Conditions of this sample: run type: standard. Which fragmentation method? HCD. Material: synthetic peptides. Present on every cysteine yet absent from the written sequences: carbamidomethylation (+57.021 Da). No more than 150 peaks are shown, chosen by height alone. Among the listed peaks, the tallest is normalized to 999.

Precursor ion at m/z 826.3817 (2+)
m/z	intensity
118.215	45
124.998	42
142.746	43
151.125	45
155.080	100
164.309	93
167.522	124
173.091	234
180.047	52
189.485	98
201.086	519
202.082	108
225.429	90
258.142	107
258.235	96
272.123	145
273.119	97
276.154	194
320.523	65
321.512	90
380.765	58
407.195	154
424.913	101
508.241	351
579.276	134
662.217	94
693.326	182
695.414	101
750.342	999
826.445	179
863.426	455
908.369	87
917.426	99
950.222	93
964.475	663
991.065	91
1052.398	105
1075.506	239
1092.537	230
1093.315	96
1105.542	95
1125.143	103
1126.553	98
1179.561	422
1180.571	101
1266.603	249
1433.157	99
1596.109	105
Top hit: AEANSSQTLGNATMEK
Estimated probability: 0.99
Next best: -
Matched intensity: 68%
Bond coverage: 13 of 15
Peak labels: 173.09 is a2, 201.09 is b2, 202.08 is internal NS, 258.14 is y2-18, 272.12 is b3, 273.12 is internal ANS, 276.15 is y2, 407.20 is y3, 508.24 is y4, 579.28 is y5, 693.33 is y6, 750.34 is y7, 863.43 is y8, 964.48 is y9, 1075.51 is y10-17, 1092.54 is y10, 1179.56 is y11, 1180.57 is y11 iso1, 1266.60 is y12